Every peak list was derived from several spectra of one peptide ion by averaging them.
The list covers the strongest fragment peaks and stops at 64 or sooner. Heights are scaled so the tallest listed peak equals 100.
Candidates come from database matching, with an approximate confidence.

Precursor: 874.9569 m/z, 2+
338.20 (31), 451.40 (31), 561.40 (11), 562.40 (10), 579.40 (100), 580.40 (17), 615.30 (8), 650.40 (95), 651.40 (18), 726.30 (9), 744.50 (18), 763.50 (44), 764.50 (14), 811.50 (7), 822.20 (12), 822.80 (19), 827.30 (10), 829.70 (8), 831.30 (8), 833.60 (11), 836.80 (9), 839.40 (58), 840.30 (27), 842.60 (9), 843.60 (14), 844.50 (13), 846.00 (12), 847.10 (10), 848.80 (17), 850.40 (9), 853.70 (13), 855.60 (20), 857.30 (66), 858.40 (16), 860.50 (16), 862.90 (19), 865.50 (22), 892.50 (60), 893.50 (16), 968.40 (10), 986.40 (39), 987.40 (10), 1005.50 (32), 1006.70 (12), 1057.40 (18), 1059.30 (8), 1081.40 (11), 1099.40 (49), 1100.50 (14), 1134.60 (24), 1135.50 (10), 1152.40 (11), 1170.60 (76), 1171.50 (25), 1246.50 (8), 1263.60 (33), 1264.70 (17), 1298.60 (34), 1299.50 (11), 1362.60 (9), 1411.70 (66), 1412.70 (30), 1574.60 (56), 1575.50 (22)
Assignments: 338.20 (y2), 451.40 (y3), 579.40 (y4), 650.40 (y5), 763.50 (y6), 892.50 (y7), 1005.50 (y8), 1134.60 (y9), 1263.60 (y10), 1362.60 (y11), 615.30 (b6), 857.30 (b8), 986.40 (b9), 1099.40 (b10), 1170.60 (b11), 1298.60 (b12), 1411.70 (b13), 1246.50 (y10-17), 726.30 (b7-18), 839.40 (b8-18), 968.40 (b9-18), 580.40 (y4 13C), 651.40 (y5 13C), 764.50 (y6 13C), 840.30 (b8-18 13C), 858.40 (b8 13C), 893.50 (y7 13C), 987.40 (b9 13C), 1100.50 (b10 13C), 1135.50 (y9 13C), 1171.50 (b11 13C), 1264.70 (y10 13C), 1299.50 (b12 13C), 1412.70 (b13 13C)
Match: IASDVEEIEIAQLYR, almost certain
Molecular formula: C77H125N19O27
Explained intensity: 72%
Bond coverage: 10 of 14
Protein's organism: Schizosaccharomyces pombe
Order taken from the database: I1-D4, Y14-R15

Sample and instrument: Source organism: Schizosaccharomyces pombe. Dissociation method: CID. Fragment tolerance: 0.5 m/z.